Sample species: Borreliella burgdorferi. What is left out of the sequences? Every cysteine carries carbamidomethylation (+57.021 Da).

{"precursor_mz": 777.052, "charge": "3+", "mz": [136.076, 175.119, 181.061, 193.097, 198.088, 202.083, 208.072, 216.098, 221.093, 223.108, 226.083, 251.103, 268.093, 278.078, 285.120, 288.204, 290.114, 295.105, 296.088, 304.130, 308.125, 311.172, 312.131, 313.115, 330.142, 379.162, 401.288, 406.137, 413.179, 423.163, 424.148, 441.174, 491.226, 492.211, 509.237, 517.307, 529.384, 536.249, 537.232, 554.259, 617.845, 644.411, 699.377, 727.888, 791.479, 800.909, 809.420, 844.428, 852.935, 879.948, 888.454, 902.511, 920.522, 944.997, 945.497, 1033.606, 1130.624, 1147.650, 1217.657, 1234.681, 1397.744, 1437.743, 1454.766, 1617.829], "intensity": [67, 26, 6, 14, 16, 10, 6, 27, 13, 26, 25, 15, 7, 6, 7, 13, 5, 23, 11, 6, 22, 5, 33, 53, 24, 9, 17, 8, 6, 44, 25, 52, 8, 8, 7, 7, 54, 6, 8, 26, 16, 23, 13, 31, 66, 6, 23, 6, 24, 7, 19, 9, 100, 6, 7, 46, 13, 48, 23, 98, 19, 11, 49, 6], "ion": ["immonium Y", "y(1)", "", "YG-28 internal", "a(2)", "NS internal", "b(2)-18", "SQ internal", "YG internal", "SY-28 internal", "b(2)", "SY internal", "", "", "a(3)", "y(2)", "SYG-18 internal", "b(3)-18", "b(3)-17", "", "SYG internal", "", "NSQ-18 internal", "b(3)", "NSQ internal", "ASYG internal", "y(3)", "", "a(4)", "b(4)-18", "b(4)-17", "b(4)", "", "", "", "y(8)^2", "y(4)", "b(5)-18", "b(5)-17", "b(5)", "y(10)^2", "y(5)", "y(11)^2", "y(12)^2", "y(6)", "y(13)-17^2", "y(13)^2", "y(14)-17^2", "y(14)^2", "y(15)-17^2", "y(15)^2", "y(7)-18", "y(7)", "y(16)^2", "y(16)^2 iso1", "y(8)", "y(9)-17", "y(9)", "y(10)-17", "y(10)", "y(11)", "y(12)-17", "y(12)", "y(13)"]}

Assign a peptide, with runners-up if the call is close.
[Glu->pyro-Glu]-ENSQLASYGYSNLEFDKLIR [very high]

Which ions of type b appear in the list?
b2, b3, b4 and b5.

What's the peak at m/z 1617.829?
m/z 1617.829 is labelled y(13), which refers to the last 13 residues (YGYSNLEFDKLIR), charge 1+.

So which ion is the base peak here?
m/z 920.522: y(7), the last 7 residues (EFDKLIR), charge 1+.

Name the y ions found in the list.
y1, y2, y3, y4, y5, y6, y7, y8, y9, y10, y11, y12, y13, y14, y15 and y16.